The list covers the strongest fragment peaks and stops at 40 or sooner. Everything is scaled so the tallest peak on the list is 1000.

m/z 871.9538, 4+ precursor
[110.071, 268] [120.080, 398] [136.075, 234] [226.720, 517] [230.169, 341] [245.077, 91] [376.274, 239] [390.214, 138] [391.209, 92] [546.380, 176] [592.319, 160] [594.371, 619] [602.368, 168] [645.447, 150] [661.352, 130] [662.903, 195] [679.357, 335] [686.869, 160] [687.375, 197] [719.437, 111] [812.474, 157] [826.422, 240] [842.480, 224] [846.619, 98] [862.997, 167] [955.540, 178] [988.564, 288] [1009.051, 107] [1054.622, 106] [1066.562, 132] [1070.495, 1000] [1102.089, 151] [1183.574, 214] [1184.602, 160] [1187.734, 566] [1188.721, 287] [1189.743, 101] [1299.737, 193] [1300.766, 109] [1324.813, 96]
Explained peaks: 376.274 -> y1 | 846.619 -> y3 | 1187.734 -> y6 | 594.371 -> y6(2+) | 662.903 -> y7(2+) | 719.437 -> y8(2+) | 812.474 -> y10(2+) | 862.997 -> y11(2+) | 1009.051 -> y13(2+) | 1066.562 -> y14(2+) | 1102.089 -> y15(2+) | 679.357 -> b4 | 826.422 -> b5 | 1070.495 -> b7 | 1183.574 -> b8 | 661.352 -> b4-18 | 245.077 -> internal ED | 110.071 -> imm. H | 120.080 -> imm. F | 136.075 -> imm. Y | 230.169 -> tag ion | 1188.721 -> y6 M+1 | 1189.743 -> y6 M+2
Candidate sequences:
#1 [TMT6plex]-TFNSFEDIVADYETGELHPEDLK[TMT6plex]K[TMT6plex]: high, 99%
Modified residues: a TMT 6/10/11-plex tag on the N-terminus, a TMT 6/10/11-plex tag on K23 and a TMT 6/10/11-plex tag on K24
Chemical formula: C149[13C]12H245N32[15N]3O50
Precursor error: -4.5 ppm
Bonds covered: 14 of 23
Measured neutral mass: 3483.786 Da

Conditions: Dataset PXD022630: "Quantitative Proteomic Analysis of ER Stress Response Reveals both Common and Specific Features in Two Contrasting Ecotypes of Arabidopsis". Origin (species): Arabidopsis thaliana. Conditions of this sample: material: whole seedlings. Digest: trypsin. The mass spectrometer used was Q Exactive, with HCD as the fragmentation method.